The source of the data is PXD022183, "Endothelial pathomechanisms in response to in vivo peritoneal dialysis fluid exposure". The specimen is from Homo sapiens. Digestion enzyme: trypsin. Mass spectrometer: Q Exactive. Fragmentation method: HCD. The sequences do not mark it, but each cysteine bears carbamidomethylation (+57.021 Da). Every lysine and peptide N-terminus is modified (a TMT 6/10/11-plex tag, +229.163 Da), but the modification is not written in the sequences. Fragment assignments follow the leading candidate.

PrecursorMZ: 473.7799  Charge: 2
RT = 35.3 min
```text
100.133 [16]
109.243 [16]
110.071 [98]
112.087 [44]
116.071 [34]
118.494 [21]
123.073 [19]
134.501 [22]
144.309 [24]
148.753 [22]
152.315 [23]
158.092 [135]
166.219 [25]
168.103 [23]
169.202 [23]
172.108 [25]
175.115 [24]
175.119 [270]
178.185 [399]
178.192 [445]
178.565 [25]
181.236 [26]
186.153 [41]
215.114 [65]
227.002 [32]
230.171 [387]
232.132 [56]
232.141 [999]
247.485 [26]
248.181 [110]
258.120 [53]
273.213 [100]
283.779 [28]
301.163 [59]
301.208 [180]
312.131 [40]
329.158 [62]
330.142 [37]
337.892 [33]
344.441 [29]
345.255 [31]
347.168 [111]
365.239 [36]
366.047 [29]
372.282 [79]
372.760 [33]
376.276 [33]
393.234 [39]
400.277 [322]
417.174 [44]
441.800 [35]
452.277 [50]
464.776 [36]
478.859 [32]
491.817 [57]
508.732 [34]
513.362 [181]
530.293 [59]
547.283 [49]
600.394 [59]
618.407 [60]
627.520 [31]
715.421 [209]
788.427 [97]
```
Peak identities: 112.087 = imm R-NH3, 158.092 = y1-NH3, 175.119 = y1, 215.114 = y2-NH3, 230.171 = tag ion, 232.141 = y2, 329.158 = y3-H2O, 330.142 = y3-NH3, 347.168 = y3, 372.282 = a2, 400.277 = b2, 464.776 = parent-H2O^2, 547.283 = y5, 600.394 = b4, 715.421 = b5
Shortlist:
- GIVTDGR: fair
Observed mass: 945.545 Da